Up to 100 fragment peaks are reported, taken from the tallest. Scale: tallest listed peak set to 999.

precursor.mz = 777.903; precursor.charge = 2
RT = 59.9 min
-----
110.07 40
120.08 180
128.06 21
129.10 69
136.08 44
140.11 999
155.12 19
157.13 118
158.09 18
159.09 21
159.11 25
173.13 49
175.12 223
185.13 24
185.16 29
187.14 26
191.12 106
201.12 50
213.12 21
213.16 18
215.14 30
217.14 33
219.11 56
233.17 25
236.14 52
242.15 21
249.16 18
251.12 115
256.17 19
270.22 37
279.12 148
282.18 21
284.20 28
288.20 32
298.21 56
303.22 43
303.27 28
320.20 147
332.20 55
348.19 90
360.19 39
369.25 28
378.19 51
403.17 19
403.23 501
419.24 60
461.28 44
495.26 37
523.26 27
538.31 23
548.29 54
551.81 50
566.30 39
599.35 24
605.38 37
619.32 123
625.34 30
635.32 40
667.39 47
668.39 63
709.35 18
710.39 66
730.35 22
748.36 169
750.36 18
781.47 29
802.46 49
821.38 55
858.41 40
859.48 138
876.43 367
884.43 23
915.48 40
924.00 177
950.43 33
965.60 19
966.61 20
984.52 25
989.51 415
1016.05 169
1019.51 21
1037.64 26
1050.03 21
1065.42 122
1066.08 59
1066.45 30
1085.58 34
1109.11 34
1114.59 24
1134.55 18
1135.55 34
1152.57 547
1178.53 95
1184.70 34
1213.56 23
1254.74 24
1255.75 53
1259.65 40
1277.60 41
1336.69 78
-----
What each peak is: 175.12 [y(1) +R], 288.20 [y(2) +L], 419.24 [y(3) +M], 548.29 [y(4) +E], 619.32 [y(5) +A], 748.36 [y(6) +E], 876.43 [y(7) +Q], 989.51 [y(8) +I], 495.26 [y(8)^2+], 1152.57 [y(9) +Y], 1336.69 [y(10) +K(prop)], 219.11 [b(2) +AF], 403.23 [b(3) +K(prop)], 566.30 [b(4) +Y], 158.09 [y(1)-17], 730.35 [y(6)-18], 858.41 [y(7)-18], 1134.55 [y(9)-18], 1135.55 [y(9)-17], 191.12 [a(2)], 538.31 [a(4)], 242.15 [int(IQ)], 320.20 [int(K(prop)Y-28)], 332.20 [int(FK(prop))], 348.19 [int(K(prop)Y)], 461.28 [int(K(prop)YI)], 120.08 [imm(F)], 136.08 [imm(Y)]
Rank 1: AFK(prop)YIQEAEMLR
Conf.: 90%
PTMs: propionylation on K3 | Formula: C71H111N17O20S | Calculated mass: 1553.7912 Da | Matched intensity: 46% | Backbone bonds with an ion: 10 of 11 | Protein match: Cleavage stimulation factor subunit 1 (CSTF1, Q05048) | Species: Homo sapiens | Observed mass: 1553.791 Da | Order not fixed by the main ion series: A1-F2

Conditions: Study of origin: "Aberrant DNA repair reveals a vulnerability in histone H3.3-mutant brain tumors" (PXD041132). The sample material stems from Homo sapiens. The sample: strain: U2OS; material: cells (histone gel bands from total extract). The enzyme used for digestion was trypsin. These are HCD spectra acquired on Q Exactive HF.